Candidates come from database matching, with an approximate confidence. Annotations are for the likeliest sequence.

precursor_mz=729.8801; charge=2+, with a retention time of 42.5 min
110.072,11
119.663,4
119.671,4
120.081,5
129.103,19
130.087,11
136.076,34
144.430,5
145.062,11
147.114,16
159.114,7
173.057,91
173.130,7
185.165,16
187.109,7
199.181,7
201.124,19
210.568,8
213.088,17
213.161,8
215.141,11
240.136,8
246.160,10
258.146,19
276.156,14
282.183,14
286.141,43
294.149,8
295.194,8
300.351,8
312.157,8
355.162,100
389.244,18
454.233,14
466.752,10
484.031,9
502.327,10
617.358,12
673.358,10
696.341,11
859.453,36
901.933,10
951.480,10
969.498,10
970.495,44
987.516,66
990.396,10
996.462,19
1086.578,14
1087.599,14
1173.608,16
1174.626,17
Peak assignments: 147.114 y1 | 276.156 y2 | 389.244 y3 | 502.327 y4 | 617.358 y5 | 859.453 y7 | 987.516 y8 | 1086.578 y9 | 1173.608 y10 | 173.057 b1 | 286.141 b2 | 129.103 y1-H2O | 130.087 y1-NH3 | 969.498 y8-H2O | 970.495 y8-NH3 | 355.162 b3-H2O | 454.233 b4-H2O | 696.341 b6-H2O | 145.062 a1 | 258.146 a2 | 159.114 int SV-CO | 173.130 int LS-CO | 187.109 int SV | 201.124 int LS
Sequence: (carb)-ELSVQNQDLIEK, probability 99%
Modifications: carbamylation on the N-terminus | Theoretical neutral mass: 1457.7362 Da | Precursor mass error: +6.5 ppm | Share of listed intensity explained: 67% | Bond coverage: 10 of 11 | Protein: Centrosomal protein of 85 kDa (CEP85, Q6P2H3) | Taxon: Homo sapiens | Observed mass: 1457.746 Da | Residues the ladder does not order: N6-Q7

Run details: Organism of origin: Homo sapiens. The protease here was trypsin. The experiment used HCD for fragmentation.